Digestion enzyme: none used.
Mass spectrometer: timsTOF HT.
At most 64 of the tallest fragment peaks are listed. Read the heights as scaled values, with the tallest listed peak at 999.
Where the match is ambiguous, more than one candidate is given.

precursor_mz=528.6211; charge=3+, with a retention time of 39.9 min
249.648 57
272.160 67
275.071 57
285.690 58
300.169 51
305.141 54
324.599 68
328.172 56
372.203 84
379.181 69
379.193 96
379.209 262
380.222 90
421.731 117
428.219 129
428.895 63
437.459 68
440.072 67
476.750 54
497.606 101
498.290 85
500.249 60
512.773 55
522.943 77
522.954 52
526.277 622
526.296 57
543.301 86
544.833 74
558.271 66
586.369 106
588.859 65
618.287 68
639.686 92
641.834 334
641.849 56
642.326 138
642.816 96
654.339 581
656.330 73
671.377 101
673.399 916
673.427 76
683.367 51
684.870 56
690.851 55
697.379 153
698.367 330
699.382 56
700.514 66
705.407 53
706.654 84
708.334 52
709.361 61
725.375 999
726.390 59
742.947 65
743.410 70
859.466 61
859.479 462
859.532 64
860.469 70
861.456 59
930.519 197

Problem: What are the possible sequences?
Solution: HGLAFQAWSQRLLG
Assignment confidence: confident, 99%
Runners-up: none close

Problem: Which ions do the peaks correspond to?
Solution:
| m/z | ion |
|---|---|
| 372.203 | internal SQR |
| 379.209 | b(4) |
| 421.731 | y(7)-NH3^2+ |
| 522.943 | precursor-NH3^3+ |
| 526.277 | b(5) |
| 586.369 | y(5) |
| 641.834 | b(11)^2+ |
| 654.339 | b(6) |
| 673.399 | y(6) |
| 697.379 | a(7) |
| 698.367 | b(12)^2+ |
| 725.375 | b(7) |
| 859.479 | y(7) |
| 930.519 | y(8) |

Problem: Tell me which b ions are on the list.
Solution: b4, b5, b6, b7, b11 and b12.

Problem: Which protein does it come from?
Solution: Hydroxyproline dehydrogenase (Prodh2, Q8VCZ9), residues 55 to 68.